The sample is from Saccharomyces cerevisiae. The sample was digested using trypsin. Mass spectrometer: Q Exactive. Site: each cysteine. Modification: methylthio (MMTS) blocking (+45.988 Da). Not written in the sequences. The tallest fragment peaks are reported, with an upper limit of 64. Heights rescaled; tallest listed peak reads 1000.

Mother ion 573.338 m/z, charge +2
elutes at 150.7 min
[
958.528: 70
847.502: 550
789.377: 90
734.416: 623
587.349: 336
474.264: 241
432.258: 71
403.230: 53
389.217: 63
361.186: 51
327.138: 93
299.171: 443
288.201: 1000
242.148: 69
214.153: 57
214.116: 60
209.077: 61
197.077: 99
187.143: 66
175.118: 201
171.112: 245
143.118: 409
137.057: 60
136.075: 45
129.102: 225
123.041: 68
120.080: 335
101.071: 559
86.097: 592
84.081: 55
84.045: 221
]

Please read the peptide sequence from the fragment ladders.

The precursor is at m/z 573.338, its charge is 2+, and its neutral mass is 1144.661 Da.

y series from the C-terminal end, starting value H2O + H+ (19.018):
y1 175.118: +156.100 = R
y2 288.201: +113.083 = L/I
y3 403.230: +115.029 = D
y4 474.264: +71.034 = A
y5 587.349: +113.085 = L/I
y6 734.416: +147.067 = F
y7 847.502: +113.086 = L/I
Delta mass, final y ion to intact peptide (MH+): 298.17 = unidentified residues

We read the b series from the N-terminus, starting from a proton (1.007):
b2 171.112: +170.105 = a gap consistent with A + V, or G + L/I
b3 299.171: +128.059 = Q

From these steps alone: <170.105>QLFLADLR. L stands for leucine or isoleucine, which have the same mass.

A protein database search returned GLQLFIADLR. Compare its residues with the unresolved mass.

- GL: calculated 170.106, observed 170.105
Its calculated mass is 1144.660 Da, and the precursor gives 1144.661.

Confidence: 0.99
Fragment ions: 84.045 -> Q-NH3 immonium; 86.097 -> L/I immonium; 101.071 -> Q immonium; 120.080 -> F immonium; 143.118 -> a2; 171.112 -> b2; 175.118 -> y1; 214.153 -> LQ-CO internal; 242.148 -> LQ internal; 288.201 -> y2; 299.171 -> b3; 389.217 -> QLF internal; 403.230 -> y3; 474.264 -> y4; 587.349 -> y5; 734.416 -> y6; 847.502 -> y7; 958.528 -> y8-NH3